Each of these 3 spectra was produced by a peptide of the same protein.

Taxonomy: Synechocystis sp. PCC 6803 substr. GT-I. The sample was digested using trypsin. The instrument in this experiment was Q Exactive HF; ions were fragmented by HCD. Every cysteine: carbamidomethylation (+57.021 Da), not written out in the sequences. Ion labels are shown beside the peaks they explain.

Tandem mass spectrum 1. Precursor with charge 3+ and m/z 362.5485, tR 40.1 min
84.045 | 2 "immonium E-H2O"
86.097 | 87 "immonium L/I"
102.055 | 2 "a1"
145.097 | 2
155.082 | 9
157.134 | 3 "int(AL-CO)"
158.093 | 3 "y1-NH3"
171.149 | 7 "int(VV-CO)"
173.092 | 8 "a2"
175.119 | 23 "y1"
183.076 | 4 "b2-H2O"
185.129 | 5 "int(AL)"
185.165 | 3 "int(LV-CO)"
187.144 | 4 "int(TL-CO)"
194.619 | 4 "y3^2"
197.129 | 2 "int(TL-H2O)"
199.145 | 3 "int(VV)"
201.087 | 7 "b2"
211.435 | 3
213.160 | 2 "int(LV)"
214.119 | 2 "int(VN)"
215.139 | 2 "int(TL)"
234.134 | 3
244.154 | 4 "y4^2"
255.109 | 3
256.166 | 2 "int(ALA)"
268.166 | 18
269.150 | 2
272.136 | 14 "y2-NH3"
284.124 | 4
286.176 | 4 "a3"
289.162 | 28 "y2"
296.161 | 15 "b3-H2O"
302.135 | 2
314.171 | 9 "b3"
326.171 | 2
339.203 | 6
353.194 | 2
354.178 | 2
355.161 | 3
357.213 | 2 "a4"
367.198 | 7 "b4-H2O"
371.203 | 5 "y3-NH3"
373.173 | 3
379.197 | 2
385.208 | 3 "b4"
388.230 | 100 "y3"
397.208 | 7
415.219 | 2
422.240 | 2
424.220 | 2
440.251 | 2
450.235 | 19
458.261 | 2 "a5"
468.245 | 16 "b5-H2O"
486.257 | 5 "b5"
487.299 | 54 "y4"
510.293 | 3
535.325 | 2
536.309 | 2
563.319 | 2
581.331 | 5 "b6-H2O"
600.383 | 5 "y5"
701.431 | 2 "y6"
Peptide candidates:
#1 EALATLVVNR - almost certain

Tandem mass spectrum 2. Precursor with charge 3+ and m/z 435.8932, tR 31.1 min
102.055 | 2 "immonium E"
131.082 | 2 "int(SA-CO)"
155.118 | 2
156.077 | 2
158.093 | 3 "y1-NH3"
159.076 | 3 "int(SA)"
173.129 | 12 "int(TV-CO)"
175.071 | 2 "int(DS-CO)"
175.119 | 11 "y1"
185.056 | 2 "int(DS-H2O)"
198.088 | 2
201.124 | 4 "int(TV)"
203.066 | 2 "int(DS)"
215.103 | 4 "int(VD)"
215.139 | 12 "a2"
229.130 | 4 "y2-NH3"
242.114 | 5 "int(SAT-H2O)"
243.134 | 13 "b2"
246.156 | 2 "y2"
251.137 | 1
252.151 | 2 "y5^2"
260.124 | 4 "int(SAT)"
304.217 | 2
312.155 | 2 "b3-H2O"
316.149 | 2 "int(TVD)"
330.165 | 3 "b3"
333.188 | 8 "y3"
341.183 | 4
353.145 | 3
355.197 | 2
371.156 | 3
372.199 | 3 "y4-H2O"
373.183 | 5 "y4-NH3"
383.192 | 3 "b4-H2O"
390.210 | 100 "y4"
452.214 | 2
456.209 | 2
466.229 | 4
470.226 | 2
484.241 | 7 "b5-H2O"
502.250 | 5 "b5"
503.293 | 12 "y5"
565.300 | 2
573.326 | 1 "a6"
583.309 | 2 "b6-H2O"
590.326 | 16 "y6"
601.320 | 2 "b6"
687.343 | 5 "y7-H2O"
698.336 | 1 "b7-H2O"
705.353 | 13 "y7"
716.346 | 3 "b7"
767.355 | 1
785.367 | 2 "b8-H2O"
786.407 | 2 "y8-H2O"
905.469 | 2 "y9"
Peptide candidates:
#1 LESATVDSLGSAR - almost certain

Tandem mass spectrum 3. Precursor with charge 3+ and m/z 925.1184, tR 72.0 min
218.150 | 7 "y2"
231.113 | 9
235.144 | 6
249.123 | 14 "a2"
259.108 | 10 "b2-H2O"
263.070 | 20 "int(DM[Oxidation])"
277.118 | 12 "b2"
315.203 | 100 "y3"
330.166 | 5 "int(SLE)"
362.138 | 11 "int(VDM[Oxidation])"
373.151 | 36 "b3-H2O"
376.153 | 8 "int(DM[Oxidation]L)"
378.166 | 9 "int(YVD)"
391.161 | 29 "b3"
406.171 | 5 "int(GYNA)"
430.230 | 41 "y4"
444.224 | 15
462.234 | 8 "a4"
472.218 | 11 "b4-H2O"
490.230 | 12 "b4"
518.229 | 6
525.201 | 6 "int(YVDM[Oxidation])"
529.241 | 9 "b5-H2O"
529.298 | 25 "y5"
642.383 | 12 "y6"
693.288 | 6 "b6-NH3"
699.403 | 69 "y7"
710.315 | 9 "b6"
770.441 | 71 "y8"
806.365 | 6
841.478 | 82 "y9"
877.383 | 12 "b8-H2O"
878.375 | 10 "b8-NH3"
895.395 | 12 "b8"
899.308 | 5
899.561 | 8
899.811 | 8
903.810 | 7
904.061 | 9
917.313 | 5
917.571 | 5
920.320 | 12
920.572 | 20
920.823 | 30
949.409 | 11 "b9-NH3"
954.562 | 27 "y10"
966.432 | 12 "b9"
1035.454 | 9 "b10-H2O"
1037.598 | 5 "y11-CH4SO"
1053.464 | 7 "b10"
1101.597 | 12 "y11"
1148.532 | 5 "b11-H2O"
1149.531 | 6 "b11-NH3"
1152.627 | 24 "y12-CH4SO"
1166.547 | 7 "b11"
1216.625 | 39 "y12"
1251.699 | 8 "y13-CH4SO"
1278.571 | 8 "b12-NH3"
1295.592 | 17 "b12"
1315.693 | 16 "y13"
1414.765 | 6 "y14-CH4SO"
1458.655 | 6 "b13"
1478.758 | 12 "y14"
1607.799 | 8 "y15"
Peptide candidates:
#1 EFNVGYNAASLEYVDM[Oxidation]LAAGIVDPAK - almost certain

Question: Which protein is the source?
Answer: Chaperonin GroEL 1 (groEL1, Q05972).

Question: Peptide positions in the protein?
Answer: EALATLVVNR (256-265), LESATVDSLGSAR (308-320), EFNVGYNAASLEYVDMLAAGIVDPAK (473-498).

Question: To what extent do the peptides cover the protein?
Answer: 9% (49 of 541 residues).